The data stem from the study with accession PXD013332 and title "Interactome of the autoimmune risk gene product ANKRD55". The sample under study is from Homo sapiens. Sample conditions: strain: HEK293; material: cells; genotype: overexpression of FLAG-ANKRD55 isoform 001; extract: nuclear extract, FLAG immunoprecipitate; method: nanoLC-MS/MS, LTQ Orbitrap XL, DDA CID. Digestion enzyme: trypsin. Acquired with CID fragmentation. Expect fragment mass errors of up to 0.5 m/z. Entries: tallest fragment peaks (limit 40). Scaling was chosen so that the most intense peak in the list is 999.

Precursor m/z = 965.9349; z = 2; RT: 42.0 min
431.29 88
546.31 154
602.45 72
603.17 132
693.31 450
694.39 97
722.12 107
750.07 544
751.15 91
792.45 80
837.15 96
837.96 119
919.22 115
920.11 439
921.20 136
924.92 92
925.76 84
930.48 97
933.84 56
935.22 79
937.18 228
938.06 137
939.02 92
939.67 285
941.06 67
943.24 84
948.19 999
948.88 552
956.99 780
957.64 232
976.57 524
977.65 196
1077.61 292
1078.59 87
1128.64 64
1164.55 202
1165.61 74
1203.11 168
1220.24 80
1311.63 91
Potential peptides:
- (cam)-QATM(ox)DFSTPSVFDQQR: low
Neutral mass: 1929.855 Da
Assignments: y3 = 431.29, y4 = 546.31, b5-18 = 602.45, b5-17 = 603.17, y5 = 693.31, y5 13C = 694.39, y6 = 792.45, y14^2 = 837.96, precursor-18^2 = 956.99, y8 = 976.57, y8 13C = 977.65, y9 = 1077.61, y9 13C = 1078.59, y10 = 1164.55, y10 13C = 1165.61, y11 = 1311.63